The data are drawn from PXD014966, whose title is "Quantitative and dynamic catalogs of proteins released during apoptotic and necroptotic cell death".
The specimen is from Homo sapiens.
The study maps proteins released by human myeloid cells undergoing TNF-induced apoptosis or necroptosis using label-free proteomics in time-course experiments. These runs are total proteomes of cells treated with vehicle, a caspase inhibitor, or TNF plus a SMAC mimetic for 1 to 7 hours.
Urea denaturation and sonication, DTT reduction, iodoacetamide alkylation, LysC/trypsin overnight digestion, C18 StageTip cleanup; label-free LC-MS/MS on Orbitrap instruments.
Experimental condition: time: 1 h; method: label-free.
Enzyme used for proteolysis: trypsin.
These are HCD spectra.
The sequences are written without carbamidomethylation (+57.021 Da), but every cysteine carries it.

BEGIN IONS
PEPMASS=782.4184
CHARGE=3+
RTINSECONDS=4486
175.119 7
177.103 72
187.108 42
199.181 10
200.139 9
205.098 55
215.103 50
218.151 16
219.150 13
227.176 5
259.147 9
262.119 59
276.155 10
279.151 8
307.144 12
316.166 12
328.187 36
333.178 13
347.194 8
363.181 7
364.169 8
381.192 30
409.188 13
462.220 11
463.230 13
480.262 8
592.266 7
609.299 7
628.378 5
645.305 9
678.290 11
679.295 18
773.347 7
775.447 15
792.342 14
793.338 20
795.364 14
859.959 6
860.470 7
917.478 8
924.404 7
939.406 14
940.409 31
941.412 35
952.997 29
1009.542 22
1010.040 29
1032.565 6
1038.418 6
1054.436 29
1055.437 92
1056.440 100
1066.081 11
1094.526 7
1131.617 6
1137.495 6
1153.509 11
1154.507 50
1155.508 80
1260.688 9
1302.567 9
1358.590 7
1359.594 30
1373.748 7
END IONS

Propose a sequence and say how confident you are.
- DVIIADCGKIEVEKPFAIAKE - almost certain

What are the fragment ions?
187.108: a2 | 215.103: b2 | 276.155: y2 | 328.187: b3 | 347.194: y3 | 775.447: y7 | 859.959: y15++ | 917.478: y16++ | 952.997: y17++ | 1009.542: y18++ | 1010.040: y18++ M+1 | 1032.565: y9 | 1066.081: y19++ | 1260.688: y11
Probable co-eluting peptide: GFGFVDFNSEEDAK (2+), giving 205.098: b2 | 218.151: y2 | 262.119: b3 | 333.178: y3 | 409.188: b4 | 462.220: y4 | 792.342: y7 | 939.406: y8 | 1054.436: y9 | 1153.509: y10